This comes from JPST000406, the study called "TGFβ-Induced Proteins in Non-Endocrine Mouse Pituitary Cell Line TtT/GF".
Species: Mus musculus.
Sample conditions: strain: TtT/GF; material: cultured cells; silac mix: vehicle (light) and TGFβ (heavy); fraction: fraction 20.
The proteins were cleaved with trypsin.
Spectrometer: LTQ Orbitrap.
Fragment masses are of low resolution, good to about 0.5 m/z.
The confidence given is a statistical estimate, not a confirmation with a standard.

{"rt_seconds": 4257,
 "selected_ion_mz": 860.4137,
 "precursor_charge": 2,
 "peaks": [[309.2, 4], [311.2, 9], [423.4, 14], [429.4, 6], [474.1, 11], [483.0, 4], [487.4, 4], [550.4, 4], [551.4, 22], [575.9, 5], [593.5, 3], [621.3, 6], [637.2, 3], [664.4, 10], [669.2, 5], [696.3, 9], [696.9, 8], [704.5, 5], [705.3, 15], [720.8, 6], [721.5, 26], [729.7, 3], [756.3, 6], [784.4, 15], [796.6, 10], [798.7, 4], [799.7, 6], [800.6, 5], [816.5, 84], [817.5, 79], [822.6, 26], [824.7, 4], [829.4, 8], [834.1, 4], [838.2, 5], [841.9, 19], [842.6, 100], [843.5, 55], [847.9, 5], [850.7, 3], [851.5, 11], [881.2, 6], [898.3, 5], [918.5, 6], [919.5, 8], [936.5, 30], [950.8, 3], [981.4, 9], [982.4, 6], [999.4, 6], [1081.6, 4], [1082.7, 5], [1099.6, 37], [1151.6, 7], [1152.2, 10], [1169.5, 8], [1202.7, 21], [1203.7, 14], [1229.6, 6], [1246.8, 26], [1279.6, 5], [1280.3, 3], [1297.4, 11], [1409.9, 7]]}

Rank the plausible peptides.
- YFYFYNTGLQNQR[Label:13C(6)] (prob. 0.99)

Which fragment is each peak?
309.2 -> y2+ | 423.4 -> y3+ | 551.4 -> y4+ | 664.4 -> y5+ | 721.5 -> y6+ | 822.6 -> y7+ | 936.5 -> y8+ | 1099.6 -> y9+ | 550.4 -> y9++ | 1246.8 -> y10+ | 1409.9 -> y11+ | 705.3 -> y11++ | 311.2 -> b2+ | 474.1 -> b3+ | 621.3 -> b4+ | 784.4 -> b5+ | 898.3 -> b6+ | 999.4 -> b7+ | 1169.5 -> b9+ | 704.5 -> y6-NH3+ | 918.5 -> y8-H2O+ | 919.5 -> y8-NH3+ | 1081.6 -> y9-H2O+ | 1082.7 -> y9-NH3+ | 1229.6 -> y10-NH3+ | 981.4 -> b7-H2O+ | 1151.6 -> b9-H2O+ | 1279.6 -> b10-H2O+ | 593.5 -> a4+ | 756.3 -> a5+ | 851.5 -> p-H2O++

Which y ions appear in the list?
y2, y3, y4, y5, y6, y7, y8, y9, y10 and y11.

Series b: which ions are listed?
b2, b3, b4, b5, b6, b7 and b9.

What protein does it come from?
Prolyl endopeptidase (Prep, Q9QUR6), residues 86 to 98.

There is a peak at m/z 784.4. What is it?
The ion b5+ accounts for m/z 784.4: the first 5 residues (YFYFY), charge 1+.